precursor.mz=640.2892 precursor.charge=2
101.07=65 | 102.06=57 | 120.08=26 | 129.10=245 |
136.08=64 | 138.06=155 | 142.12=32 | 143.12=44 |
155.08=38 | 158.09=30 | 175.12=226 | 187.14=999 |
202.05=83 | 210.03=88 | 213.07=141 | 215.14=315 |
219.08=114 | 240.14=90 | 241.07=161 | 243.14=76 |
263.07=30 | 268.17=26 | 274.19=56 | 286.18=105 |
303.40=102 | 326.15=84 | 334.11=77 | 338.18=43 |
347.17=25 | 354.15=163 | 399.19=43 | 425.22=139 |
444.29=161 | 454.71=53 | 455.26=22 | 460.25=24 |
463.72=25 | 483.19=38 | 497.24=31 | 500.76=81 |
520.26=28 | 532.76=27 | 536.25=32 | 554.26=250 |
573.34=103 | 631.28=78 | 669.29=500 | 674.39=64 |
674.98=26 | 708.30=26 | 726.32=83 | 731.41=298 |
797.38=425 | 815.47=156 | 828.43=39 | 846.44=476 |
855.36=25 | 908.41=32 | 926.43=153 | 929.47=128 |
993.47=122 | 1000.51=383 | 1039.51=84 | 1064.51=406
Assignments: y1 = 175.12; y2 = 338.18; y3 = 425.22; y4 = 554.26; y5 = 669.29; y6 = 797.38; y6++ = 399.19; y7 = 926.43; y7++ = 463.72; y8 = 1039.51; y8++ = 520.26; b2 = 241.07; b3 = 354.15; b4 = 483.19; b6 = 726.32; b7 = 855.36; y1-NH3 = 158.09; y4-H2O = 536.25; y7-H2O = 908.41; y7-H2O++ = 454.71; b6-H2O = 708.30; a2 = 213.07; a3 = 326.15; prec-H2O++ = 631.28; imm E = 102.06; imm Y = 136.08
Plausible peptides:
  C[Pyro-carbamidomethyl]PLEKDESYR (75%)

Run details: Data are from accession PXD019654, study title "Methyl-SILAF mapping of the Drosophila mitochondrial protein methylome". Sample species: Drosophila melanogaster. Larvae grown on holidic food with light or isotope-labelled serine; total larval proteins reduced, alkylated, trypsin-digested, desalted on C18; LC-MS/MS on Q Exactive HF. Digestion protease: trypsin. Dissociation method: HCD.